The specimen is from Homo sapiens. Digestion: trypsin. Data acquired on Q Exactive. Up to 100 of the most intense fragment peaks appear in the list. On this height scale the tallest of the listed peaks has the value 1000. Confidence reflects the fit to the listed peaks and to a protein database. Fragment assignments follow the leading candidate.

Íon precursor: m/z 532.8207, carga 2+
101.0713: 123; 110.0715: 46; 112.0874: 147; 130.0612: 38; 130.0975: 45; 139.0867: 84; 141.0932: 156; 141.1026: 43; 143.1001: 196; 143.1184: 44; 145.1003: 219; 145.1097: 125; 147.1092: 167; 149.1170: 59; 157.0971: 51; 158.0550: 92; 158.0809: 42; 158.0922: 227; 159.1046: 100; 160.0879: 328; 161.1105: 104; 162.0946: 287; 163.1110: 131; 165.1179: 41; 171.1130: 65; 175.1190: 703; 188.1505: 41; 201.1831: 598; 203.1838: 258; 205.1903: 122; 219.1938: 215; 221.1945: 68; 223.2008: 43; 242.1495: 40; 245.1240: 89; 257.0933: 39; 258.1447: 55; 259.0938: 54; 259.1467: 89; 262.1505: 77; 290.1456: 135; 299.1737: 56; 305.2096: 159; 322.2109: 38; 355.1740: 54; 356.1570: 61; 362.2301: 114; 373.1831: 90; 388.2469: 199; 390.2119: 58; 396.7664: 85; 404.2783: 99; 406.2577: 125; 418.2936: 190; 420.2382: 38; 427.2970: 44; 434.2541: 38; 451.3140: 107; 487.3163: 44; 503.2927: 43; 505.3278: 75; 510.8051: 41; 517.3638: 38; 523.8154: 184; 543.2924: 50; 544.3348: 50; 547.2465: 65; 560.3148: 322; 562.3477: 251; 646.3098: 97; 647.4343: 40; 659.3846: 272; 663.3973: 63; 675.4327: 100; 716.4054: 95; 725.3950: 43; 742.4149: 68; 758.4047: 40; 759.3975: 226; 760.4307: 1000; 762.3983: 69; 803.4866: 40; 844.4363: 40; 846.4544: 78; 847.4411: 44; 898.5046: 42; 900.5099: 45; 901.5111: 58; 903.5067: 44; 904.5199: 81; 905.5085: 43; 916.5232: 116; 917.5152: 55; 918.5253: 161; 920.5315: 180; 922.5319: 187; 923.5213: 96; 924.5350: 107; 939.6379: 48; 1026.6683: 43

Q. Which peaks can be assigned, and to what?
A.
101.0713	Imm-Q
112.0874	Imm-R-NH3
158.0922	y1-NH3
175.1190	y1
245.1240	y2-NH3
262.1505	y2
305.2096	intact tag
373.1831	y3-NH3
390.2119	y3
406.2577	b1
487.3163	b2-H2O
503.2927	y4
505.3278	b2
523.8154	precursor-H2O++
543.2924	y5-NH3
544.3348	b3-H2O
560.3148	y5
562.3477	b3
647.4343	a4
659.3846	y6
675.4327	b4
803.4866	b5

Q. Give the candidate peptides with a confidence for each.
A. (+304.21)-TVGLQSR (confidence 98%)

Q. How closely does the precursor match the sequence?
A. From the calculated m/z, 532.8219, an error of -2.3 ppm follows.

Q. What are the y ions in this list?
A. y1, y2, y3, y4, y5 and y6.

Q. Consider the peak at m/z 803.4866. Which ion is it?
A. That peak, m/z 803.4866, is b5: the first 5 residues (TVGLQ), charge 1+.

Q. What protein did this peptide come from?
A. Very-long-chain 3-oxoacyl-CoA reductase (HSD17B12, Q53GQ0), residues 262 to 268.